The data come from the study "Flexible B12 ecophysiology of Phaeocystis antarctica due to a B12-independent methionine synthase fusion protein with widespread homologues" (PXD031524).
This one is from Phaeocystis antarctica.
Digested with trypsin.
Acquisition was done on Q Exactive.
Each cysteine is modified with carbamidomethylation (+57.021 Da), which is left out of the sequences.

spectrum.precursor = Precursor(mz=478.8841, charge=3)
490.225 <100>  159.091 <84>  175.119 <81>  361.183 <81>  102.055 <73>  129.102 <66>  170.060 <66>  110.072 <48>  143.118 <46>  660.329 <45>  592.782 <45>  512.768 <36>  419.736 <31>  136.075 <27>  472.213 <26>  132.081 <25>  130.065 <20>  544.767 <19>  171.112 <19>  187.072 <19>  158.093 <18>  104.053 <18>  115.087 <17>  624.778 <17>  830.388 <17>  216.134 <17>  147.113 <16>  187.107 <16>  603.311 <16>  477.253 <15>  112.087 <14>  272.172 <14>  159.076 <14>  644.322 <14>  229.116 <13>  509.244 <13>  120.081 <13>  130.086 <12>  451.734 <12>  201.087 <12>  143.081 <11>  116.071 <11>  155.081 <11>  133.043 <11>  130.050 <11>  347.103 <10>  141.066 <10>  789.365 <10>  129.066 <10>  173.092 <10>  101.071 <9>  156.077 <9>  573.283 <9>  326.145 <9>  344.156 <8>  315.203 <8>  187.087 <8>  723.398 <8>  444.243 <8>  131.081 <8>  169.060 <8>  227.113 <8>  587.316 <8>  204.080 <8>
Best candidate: WCADVNM[+15.9949]NRPR, very high
Monoisotopic mass: 1433.6292 Da; Precursor error: +0.9 ppm; Explained intensity: 28%; From protein: non-specific serine/threonine protein kinase (PANT1444_LOCUS16849, A0A7S0F5I5); Residues: 6-16; Order not shown by the fragments: V5-R9
Peak identities: imm(M) (104.053) | imm(R-17) (112.087) | imm(C(cam)) (133.043) | y1-17 (158.093) | imm(W) (159.091) | y1 (175.119) | y2 (272.172) | y7-64(2+) (419.736) | y7(2+) (451.734) | y8(2+) (509.244) | y9-64(2+) (512.768) | y9(2+) (544.767) | y10-64(2+) (592.782) | y10(2+) (624.778)